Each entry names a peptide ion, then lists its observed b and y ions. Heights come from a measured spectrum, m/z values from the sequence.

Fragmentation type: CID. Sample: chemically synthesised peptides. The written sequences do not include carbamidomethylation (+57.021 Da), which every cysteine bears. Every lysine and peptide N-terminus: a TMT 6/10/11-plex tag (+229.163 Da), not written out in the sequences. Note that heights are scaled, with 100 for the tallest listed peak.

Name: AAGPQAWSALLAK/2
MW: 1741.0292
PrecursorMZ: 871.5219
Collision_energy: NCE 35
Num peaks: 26
301.21 35 b1
372.24 44 b2
376.28 64 y1
429.27 46 b3
447.31 80 y2
526.32 15 b4
560.40 69 y3
654.38 61 b5
657.39 5 y10++
673.48 57 y4
721.42 4 y12++
725.41 94 b6
744.52 46 y5
831.55 100 y6
911.49 60 b7
998.53 32 b8
1017.63 98 y7
1069.56 49 b9
1088.67 53 y8
1182.65 78 b10
1216.73 7 y9
1295.73 83 b11
1313.78 65 y10
1366.77 66 b12
1370.80 87 y11
1441.84 63 y12

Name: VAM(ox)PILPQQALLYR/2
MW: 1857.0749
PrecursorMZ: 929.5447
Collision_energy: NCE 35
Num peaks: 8
329.24 22 b1
400.28 33 b2
547.31 22 b3
870.53 33 b6
988.56 67 y8
1101.64 22 y9
1311.78 100 y11
1529.85 11 y13

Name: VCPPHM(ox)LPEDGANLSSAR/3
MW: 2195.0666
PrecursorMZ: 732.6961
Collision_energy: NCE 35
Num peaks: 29
329.24 1 b1
410.72 20 b5++
489.27 7 b2
533.30 1 y5
540.78 1 b7++
558.77 5 y11++
586.32 1 b3
589.31 1 b8++
615.31 2 y12++
647.35 2 y6
653.83 2 b9++
683.37 1 b4
688.83 3 y13++
711.34 100 b10++
718.38 2 y7
775.41 11 y8
820.43 5 b5
832.39 2 b13++
854.41 2 y16++
890.43 4 y9
934.42 1 y17++
967.47 1 b6
975.97 1 b16++
1011.48 2 b17++
1019.48 5 y10
1080.55 2 b7
1116.53 30 y11
1229.61 5 y12
1376.65 1 y13